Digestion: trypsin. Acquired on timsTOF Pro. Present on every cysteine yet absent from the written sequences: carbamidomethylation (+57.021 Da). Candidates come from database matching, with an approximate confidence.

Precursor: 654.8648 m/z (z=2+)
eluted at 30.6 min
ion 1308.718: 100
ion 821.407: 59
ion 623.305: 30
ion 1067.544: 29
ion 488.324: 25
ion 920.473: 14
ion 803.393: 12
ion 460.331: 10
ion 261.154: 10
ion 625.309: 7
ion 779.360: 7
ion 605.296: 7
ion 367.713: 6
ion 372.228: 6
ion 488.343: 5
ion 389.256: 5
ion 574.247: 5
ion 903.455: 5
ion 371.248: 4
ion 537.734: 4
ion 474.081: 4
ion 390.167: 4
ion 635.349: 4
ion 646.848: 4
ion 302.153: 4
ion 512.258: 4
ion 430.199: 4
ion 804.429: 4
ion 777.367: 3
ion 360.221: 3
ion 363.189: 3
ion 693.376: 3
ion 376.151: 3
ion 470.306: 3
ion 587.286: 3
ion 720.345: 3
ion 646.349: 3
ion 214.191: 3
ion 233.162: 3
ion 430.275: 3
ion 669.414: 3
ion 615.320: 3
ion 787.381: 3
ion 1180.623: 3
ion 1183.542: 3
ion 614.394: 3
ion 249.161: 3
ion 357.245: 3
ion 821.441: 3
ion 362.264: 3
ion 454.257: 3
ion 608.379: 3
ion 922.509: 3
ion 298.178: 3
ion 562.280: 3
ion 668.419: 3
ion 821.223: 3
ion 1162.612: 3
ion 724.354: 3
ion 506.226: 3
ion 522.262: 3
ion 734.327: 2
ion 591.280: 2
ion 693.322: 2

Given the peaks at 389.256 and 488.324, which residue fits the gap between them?
The distance between the peaks is 99.068, which fits the residue mass of valine (V), 99.068.

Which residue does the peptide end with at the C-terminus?
Lysine, K.

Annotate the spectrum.
363.189,y3+ +DTK
623.305,y5+ +PY
724.354,y6+ +T
821.407,y7+ +P
920.473,y8+ +V
1067.544,y9+ +F
1180.623,y10+ +L
389.256,b3+ +KLF
488.324,b4+ +V
1162.612,b10+
605.296,y5-H2O+
803.393,y7-H2O+
903.455,y8-NH3+
371.248,b3-H2O+
372.228,b3-NH3+
668.419,b6-H2O+
214.191,a2+
460.331,a4+
646.349,prec-NH3++
1308.718,prec+
298.178,VPT internal
376.151,PYD internal
646.848,prec-NH3++ 13C

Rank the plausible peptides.
KLFVPTPYDTK [0.99]